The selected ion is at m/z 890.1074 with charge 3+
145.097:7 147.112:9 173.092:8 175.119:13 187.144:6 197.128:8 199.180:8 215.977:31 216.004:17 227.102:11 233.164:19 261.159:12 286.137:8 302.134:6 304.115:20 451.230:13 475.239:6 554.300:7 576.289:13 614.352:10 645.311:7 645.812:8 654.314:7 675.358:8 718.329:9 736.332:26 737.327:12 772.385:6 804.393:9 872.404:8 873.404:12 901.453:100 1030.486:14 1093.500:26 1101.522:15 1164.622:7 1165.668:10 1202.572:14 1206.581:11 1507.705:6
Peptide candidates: {"FIPPNYYTPPYLTAEPEVTYHR": "90%"}
PTMs: none
Molecular formula: C128H178N28O35
Calculated monoisotopic mass: 2667.3009 Da
Explained intensity: 54%
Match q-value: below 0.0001
Neutral mass: 2667.300 Da
Assigned peaks:
m/z 175.119: y1
m/z 475.239: y3
m/z 576.289: y4
m/z 675.358: y5
m/z 804.393: y6
m/z 901.453: y7
m/z 451.230: y7(2+)
m/z 1030.486: y8
m/z 1101.522: y9
m/z 1202.572: y10
m/z 261.159: b2
m/z 233.164: a2
m/z 145.097: internal-TA-CO
m/z 173.092: internal-TA
m/z 227.102: internal-EP
m/z 302.134: internal-TAE
m/z 736.332: internal-PPNYYT

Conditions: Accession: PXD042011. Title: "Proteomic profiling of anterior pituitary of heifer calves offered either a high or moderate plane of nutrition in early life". The sample originates from Bos taurus. Conditions of this sample: material: anterior pituitary; time: 21 weeks of age. The protease used was trypsin. Instrument and fragmentation method: Q Exactive HF, HCD.